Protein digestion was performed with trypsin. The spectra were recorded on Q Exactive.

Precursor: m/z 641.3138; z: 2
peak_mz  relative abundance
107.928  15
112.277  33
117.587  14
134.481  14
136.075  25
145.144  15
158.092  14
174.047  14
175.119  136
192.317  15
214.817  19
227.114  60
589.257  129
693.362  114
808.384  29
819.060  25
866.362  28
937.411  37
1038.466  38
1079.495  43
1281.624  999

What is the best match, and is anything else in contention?
  SRTEDYNAAVR [almost certain]

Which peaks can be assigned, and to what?
immonium Y at 136.075; y1-NH3 at 158.092; y1 at 175.119; b2-NH3 at 227.114; b5 at 589.257; y6 at 693.362; y7 at 808.384; b7 at 866.362; b8 at 937.411; y9 at 1038.466; p at 1281.624

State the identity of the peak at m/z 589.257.
m/z 589.257 is b5: the first 5 residues (SRTED), charge 1+.

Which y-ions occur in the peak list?
y1, y6, y7 and y9.

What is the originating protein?
Treponemal membrane protein (TPE_0311, S5ZJS7, Treponema pedis), residues 225 to 235.